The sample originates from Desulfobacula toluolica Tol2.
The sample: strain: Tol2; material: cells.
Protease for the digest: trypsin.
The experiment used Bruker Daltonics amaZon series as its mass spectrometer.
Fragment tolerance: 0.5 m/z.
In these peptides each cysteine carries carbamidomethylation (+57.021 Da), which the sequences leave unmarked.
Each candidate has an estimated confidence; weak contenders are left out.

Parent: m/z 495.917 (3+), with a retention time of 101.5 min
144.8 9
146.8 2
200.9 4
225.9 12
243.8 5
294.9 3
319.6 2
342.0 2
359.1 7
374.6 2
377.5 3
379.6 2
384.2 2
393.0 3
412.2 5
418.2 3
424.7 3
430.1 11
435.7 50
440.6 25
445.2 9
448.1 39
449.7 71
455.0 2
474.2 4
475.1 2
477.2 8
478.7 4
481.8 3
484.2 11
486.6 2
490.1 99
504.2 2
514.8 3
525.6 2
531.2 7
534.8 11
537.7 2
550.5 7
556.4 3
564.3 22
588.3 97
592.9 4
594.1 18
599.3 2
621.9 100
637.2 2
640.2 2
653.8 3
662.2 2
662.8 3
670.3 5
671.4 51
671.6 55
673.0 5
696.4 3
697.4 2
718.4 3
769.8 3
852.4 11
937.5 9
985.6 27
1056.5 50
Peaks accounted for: b7++ = 319.6; b4 = 359.1; b8-H2O++ = 384.2; b8++ = 393.0; y4 = 418.2; y8++ = 424.7; b5 = 430.1; b9-H2O++ = 440.6; y13+++ = 448.1; b9++ = 449.7; y14+++ = 477.2; y9-H2O++ = 484.2; prec-H2O+++ = 490.1; y5 = 531.2; b11++ = 534.8; y11++ = 564.3; y6 = 588.3; y12++ = 621.9; b14++ = 670.3; y13++ = 671.6; b10-H2O = 937.5; y9 = 985.6; y10 = 1056.5
Candidate sequences:
1. GSVDAAHFLGLDGVK [confident, 99%]
Share of listed intensity explained: 72%
Backbone bonds with an ion: 12 of 14
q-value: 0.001
From protein: AroF3: phospho-2-dehydro-3-deoxyheptonate aldolase (aroF3, K0NPL5)
Position in protein: 42-56
Order taken from the database: D12-V14